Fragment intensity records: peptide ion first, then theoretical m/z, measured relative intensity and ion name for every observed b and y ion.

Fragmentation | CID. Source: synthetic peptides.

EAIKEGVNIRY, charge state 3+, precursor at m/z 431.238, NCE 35
169.595 1 y2++
182.081 7 y1
201.087 1 b2
226.137 4 y3++
283.158 73 y4++
286.158 1 b5++
314.171 1 b3
332.692 11 y5++
338.182 24 y2
361.203 5 y6++
364.203 1 b7++
421.224 1 b8++
425.725 1 y7++
442.266 1 b4
451.266 30 y3
477.766 1 b9++
489.772 54 y8++
555.817 1 b10++
565.309 100 y4
571.309 1 b5
581.833 1 y10++
628.330 1 b6
664.378 1 y5
721.399 1 y6
727.398 1 b7
841.441 1 b8
850.442 1 y7

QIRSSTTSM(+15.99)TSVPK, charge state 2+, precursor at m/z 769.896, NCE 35
242.150 1 b2
244.166 27 y2
343.234 2 y3
383.194 1 y7++
398.251 3 b3
430.266 2 y4
431.225 1 b8++
484.242 4 y9++
485.283 2 b4
504.743 1 b9++
527.758 1 y10++
531.314 1 y5
555.266 3 b10++
572.315 8 b5
598.782 5 b11++
648.317 2 b12++
649.324 1 y12++
673.363 4 b6
678.349 1 y6
696.843 3 b13++
774.410 1 b7
861.442 4 b8
866.429 1 y8
967.477 1 y9
1008.478 4 b9
1054.509 1 y10
1109.526 2 b10
1141.541 3 y11
1196.558 6 b11
1295.626 100 b12
1297.642 4 y12
1392.679 1 b13
1410.726 2 y13

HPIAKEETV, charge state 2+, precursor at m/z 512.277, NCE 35
210.124 1 b4++
219.134 3 y2
235.119 20 b2
303.161 1 y5++
338.679 1 y6++
338.692 1 b6++
348.177 2 y3
348.203 2 b3
395.221 1 y7++
403.214 2 b7++
419.240 2 b4
443.748 100 y8++
453.738 15 b8++
477.219 1 y4
547.335 1 b5
605.314 2 y5
676.351 13 y6
676.378 13 b6
789.435 20 y7
805.420 3 b7
886.488 27 y8
906.468 1 b8

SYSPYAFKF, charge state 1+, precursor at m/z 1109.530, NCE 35
435.187 1 b4
441.250 14 y3
512.287 22 y4
598.251 3 b5
669.288 26 b6
675.350 5 y5
772.403 100 y6
816.356 47 b7
859.435 50 y7
944.451 19 b8
1022.498 3 y8

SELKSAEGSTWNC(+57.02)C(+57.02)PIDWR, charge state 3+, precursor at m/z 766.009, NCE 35
295.158 1 y4++
308.669 1 b6++
330.166 3 b3
343.685 9 y5++
361.198 57 y2
373.190 2 b7++
401.701 2 b8++
423.700 6 y6++
445.217 9 b9++
458.261 5 b4
476.225 38 y3
503.715 14 y7++
545.293 4 b5
560.737 29 y8++
588.780 18 b11++
589.309 13 y4
616.330 55 b6
645.802 34 b12++
653.776 31 y9++
686.362 100 y5
704.300 27 y10++
725.817 51 b13++
745.373 73 b7
802.394 11 b8
805.832 22 b14++
846.393 64 y6
854.359 9 b15++
889.426 20 b9
910.901 25 b16++
919.883 10 y15++
968.414 90 b17++
983.930 11 y16++
990.474 31 b10
1006.423 33 y7
1040.472 17 y17++
1061.454 26 b18++
1104.994 6 y18++
1120.466 31 y8
1176.553 16 b11
1290.596 10 b12
1306.546 3 y9
1407.593 1 y10
1450.627 6 b13
1610.657 3 b14
1707.710 1 b15

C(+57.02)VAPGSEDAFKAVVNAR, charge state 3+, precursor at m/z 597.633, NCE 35
175.119 1 y1
230.137 1 y4++
246.156 1 y2
260.106 12 b2
315.190 1 y6++
331.143 17 b3
360.199 1 y3
379.238 1 y7++
428.196 1 b4
452.772 1 y8++
459.267 1 y4
485.218 1 b5
488.290 13 y9++
545.804 1 y10++
558.336 1 y5
572.250 1 b6
610.325 1 y11++
617.282 1 b12++
629.373 2 y6
653.841 1 y12++
666.816 1 b13++
682.352 5 y13++
701.292 1 b7
716.350 1 b14++
730.878 98 y14++
757.468 2 y7
766.397 100 y15++
773.372 1 b15++
808.891 1 b16++
815.931 2 y16++
816.319 2 b8
887.356 1 b9
904.536 1 y8
975.573 2 y9
1034.425 1 b10
1090.600 1 y10
1162.520 1 b11
1363.696 1 y13

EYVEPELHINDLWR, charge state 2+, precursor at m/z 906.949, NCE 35
293.113 5 b2
361.198 4 y2
392.182 4 b3
474.282 33 y3
477.251 5 y7++
499.235 1 b8++
521.224 8 b4
589.309 7 y4
598.315 1 y9++
618.277 1 b5
646.841 57 y10++
670.312 1 b11++
703.352 41 y5
711.362 8 y11++
726.854 1 b12++
747.320 3 b6
760.896 21 y12++
816.436 31 y6
842.428 19 y13++
860.404 7 b7
953.495 53 y7
997.463 13 b8
1066.579 21 y8
1110.547 13 b9
1195.622 4 y9
1224.589 3 b10
1292.675 100 y10
1339.616 19 b11
1421.717 8 y11
1452.701 4 b12
1520.786 4 y12
1638.780 5 b13
1683.849 1 y13

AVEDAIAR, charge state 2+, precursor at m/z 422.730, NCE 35
171.113 22 b2
175.119 2 y1
246.156 12 y2
273.156 1 y5++
300.155 6 b3
337.677 100 y6++
359.240 9 y3
387.211 3 y7++
415.182 5 b4
430.277 4 y4
486.219 8 b5
545.304 20 y5
599.304 5 b6
670.341 3 b7
674.347 71 y6
773.415 1 y7

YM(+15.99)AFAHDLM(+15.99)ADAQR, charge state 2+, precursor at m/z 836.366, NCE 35
303.178 4 y2
311.106 10 b2
374.215 63 y3
382.143 21 b3
468.216 5 y8++
483.213 2 b8++
489.242 17 y4
529.212 8 b4
560.279 24 y5
572.264 19 y10++
592.249 12 b10++
600.249 17 b5
645.798 19 y11++
649.763 15 b11++
681.317 60 y12++
685.281 5 b12++
707.314 59 y6
737.308 53 b6
749.310 9 b13++
754.835 16 y13++
820.398 52 y7
852.334 31 b7
935.425 76 y8
965.419 40 b8
1072.484 100 y9
1112.454 13 b9
1143.521 57 y10
1183.491 10 b10
1290.590 17 y11
1298.518 55 b11
1361.627 19 y12
1369.555 3 b12
1497.614 13 b13

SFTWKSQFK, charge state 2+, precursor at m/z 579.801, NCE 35
235.108 13 b2
294.181 7 y2
319.187 1 y5++
325.668 1 b5++
336.155 12 b3
412.227 6 y6++
422.240 3 y3
433.214 1 b7++
462.751 100 y7++
506.748 1 b8++
509.272 48 y4
522.235 3 b4
536.285 9 y8++
637.367 45 y5
650.330 3 b5
737.362 4 b6
823.446 50 y6
865.420 7 b7
924.494 52 y7
1012.489 10 b8
1071.562 1 y8

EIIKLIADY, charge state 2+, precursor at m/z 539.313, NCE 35
182.081 51 y1
243.134 6 b2
297.108 54 y2
356.218 2 b3
368.145 100 y3
391.263 1 b7++
418.250 8 y7++
448.776 3 b8++
474.792 1 y8++
481.229 18 y4
484.313 1 b4
594.313 20 y5
597.397 3 b5
710.481 21 b6
722.408 34 y6
781.518 13 b7
835.492 24 y7
896.545 18 b8
948.576 1 y8

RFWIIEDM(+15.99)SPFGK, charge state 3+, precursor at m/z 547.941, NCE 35
204.134 13 y2
245.632 2 b3++
268.147 1 y5++
302.174 4 b4++
304.177 2 b2
341.665 5 y6++
351.203 6 y3
358.716 39 b5++
399.179 19 y7++
423.237 36 b6++
448.255 20 y4
463.700 51 y8++
480.751 10 b7++
490.256 9 b3
520.242 49 y9++
535.287 26 y5
554.268 3 b8++
576.784 4 y10++
597.784 23 b9++
603.340 100 b4
646.311 6 b10++
669.824 2 y11++
682.323 12 y6
716.424 61 b5
719.845 55 b11++
748.356 22 b12++
797.350 38 y7
845.467 14 b6
926.392 66 y8
960.494 4 b7
1039.476 7 y9
1107.529 1 b8
1194.561 1 b9
1291.614 1 b10